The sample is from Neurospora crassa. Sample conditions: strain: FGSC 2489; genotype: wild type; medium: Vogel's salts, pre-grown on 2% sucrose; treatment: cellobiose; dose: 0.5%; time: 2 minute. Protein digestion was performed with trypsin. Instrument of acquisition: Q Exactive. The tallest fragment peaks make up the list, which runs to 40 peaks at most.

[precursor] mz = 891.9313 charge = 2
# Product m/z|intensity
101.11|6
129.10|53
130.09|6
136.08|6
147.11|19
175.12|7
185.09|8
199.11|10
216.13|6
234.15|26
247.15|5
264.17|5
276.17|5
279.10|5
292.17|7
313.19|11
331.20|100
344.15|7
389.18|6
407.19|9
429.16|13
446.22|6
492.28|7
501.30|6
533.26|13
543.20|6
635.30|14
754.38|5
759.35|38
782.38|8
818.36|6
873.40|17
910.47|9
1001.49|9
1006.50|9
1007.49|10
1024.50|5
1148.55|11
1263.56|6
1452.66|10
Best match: KYDLDFKNPESDPSK
Est. probability: 0.99
Mods: none | Error: +0.5 ppm | Explained intensity: 90% | Backbone bonds with an ion: 11 of 14 | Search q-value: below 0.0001 | Protein's organism: Neurospora crassa | Measured neutral mass: 1781.848 Da | Order not shown by the fragments: K1-Y2, L4-D5, P9-E10
Peak assignments:
147.11	y1
234.15	y2
331.20	y3
446.22	y4
533.26	y5
759.35	y7
873.40	y8
1001.49	y9
1148.55	y10
292.17	b2
407.19	b3
635.30	b5
782.38	b6
910.47	b7
1024.50	b8
1452.66	b12
129.10	y1-H2O
130.09	y1-NH3
216.13	y2-H2O
313.19	y3-H2O
389.18	b3-H2O
1006.50	b8-H2O
1007.49	b8-NH3
101.11	a1
264.17	a2
754.38	a6
185.09	internal-PS
276.17	internal-FK
279.10	internal-YD
344.15	internal-DLD
429.16	internal-PESD
136.08	imm. Y